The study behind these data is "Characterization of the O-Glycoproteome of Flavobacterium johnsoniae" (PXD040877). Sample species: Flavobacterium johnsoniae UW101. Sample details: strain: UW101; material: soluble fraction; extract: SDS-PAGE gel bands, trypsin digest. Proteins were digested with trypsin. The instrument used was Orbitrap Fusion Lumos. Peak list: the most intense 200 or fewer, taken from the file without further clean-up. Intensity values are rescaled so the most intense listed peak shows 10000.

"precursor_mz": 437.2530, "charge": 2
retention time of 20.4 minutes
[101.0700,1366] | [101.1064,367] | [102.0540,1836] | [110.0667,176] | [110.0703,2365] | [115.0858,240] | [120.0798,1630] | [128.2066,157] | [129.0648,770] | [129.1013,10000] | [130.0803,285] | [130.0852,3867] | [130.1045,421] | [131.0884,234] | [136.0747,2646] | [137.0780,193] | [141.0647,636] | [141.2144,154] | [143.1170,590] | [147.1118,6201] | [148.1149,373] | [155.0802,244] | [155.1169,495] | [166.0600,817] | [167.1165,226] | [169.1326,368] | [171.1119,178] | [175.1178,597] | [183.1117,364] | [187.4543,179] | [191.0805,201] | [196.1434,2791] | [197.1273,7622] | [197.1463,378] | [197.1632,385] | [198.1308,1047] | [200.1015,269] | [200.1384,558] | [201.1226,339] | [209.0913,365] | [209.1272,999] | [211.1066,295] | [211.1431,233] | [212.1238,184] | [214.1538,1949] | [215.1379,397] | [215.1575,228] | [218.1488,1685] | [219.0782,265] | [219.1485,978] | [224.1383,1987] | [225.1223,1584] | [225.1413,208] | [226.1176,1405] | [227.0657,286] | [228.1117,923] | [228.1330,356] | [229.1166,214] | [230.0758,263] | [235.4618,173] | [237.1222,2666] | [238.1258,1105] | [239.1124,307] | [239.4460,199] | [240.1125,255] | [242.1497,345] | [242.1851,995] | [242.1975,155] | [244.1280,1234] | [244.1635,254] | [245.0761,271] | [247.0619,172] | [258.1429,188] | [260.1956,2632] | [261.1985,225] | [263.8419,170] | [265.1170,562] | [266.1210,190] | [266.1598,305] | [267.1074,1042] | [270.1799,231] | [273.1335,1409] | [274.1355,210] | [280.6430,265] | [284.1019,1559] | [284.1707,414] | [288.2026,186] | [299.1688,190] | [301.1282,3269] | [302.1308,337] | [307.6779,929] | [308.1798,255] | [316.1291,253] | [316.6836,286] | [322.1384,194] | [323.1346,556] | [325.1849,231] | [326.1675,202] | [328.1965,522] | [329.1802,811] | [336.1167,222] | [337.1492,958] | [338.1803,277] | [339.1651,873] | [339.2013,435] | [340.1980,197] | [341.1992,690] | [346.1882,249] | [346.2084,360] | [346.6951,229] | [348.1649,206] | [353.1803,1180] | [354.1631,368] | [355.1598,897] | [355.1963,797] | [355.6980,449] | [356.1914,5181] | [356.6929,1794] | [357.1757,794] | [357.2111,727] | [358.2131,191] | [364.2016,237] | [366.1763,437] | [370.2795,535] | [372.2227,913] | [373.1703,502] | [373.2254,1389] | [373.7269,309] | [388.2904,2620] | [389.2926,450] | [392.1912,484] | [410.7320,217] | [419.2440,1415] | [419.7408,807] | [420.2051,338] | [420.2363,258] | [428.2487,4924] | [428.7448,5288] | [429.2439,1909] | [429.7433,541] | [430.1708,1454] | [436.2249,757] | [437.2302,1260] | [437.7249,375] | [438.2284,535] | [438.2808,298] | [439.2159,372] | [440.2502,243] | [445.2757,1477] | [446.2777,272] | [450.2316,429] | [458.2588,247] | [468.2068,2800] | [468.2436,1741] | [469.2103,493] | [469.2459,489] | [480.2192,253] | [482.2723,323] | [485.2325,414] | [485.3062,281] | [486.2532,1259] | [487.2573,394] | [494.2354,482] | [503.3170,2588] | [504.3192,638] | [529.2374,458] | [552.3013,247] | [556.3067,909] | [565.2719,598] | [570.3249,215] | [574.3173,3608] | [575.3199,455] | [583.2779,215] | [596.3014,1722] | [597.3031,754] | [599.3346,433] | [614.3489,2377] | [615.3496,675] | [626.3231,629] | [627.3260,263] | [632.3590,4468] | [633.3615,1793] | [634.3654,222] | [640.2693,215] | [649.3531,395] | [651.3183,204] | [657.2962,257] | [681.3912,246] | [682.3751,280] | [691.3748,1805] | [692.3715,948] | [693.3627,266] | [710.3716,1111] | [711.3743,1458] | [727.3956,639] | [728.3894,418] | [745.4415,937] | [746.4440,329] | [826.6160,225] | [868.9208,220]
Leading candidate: QLEDKLK 0.99
Modified residues: none; Molecular formula: C38H68N10O13; Monoisotopic mass: 872.4967 Da; Error: -6.0 ppm; Cleavages seen: 6 of 6; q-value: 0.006; Stretches of unproven order: none
Interpreted peaks:
y1-H2O+	129.10
y1+	147.11
prec-NH3++	428.74
prec-H2O++	428.25
y5+	632.36
y1-NH3+	130.09
b4-H2O+	468.21
y2+	260.20
y3+	388.29
y4+	503.32
y5-H2O+	614.35
b2-H2O+	224.14
a2+	214.15
prec-NH3++ iso1	429.24
E immonium	102.05
y5+ iso1	633.36
b5-H2O+	596.30
b2-NH3+	225.12
y6++	373.23
a1+	101.07
int LEDK	486.25
b3-H2O+	353.18
b6-NH3+	710.37
y2-H2O+	242.19
y6+	745.44
y5-H2O++	307.68
int EDK-H2O	355.16
b6-H2O++	355.20
b5-H2O+ iso1	597.30
int DKL	357.21
y5-H2O+ iso1	615.35
b6+	727.40
y4+ iso1	504.32
prec-NH3++ iso2	429.74
y3-H2O+	370.28
int EDK	373.17
b4-H2O+ iso1	469.21
y3+ iso1	389.29
b6-H2O++ iso1	355.70
y1-H2O+ iso1	130.10
int LEDK iso1	487.26
y1+ iso1	148.11
b3-NH3+	354.16
K immonium	101.11
b2+	242.15
y6+ iso1	746.44
y6++ iso1	373.73
y5++	316.68
y4-H2O+	485.31
y5-H2O++ iso1	308.18
b6++	364.20
y1-NH3+ iso1	131.09
a2+ iso1	215.16
y2+ iso1	261.20
y5+ iso2	634.37
b2-H2O+ iso1	225.14
int DKL iso1	358.21